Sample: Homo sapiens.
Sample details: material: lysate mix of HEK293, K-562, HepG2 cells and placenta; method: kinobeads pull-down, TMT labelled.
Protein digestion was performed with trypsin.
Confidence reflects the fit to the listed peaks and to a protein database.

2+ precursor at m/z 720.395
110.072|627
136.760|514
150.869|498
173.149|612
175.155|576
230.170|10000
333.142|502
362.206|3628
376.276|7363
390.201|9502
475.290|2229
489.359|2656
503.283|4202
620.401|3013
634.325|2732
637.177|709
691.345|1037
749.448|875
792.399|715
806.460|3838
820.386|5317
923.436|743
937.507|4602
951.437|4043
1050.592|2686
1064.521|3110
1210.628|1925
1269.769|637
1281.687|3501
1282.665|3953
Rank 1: [+229.1629]-C[+57.0215]IMGEMIK[+229.1629] (prob. 0.99)
Formula: C56[13C]8H112N12[15N]2O16S3
From protein: Isoform 3 of Mitogen-activated protein kinase 8 (MAPK8, P45983-3)
Residues: 213-220
Organism: Homo sapiens
Precursor neutral mass: 1438.775 Da
Termini: one end was not made by the enzyme
Residues whose order the peaks leave open: none
Peak annotations:
376.276 → y1
489.359 → y2
620.401 → y3
749.448 → y4
806.460 → y5
937.507 → y6
1050.592 → y7
390.201 → b1
503.283 → b2
634.325 → b3
691.345 → b4
820.386 → b5
951.437 → b6
1064.521 → b7
362.206 → a1
475.290 → a2
792.399 → a5
923.436 → a6
230.170 → whole tag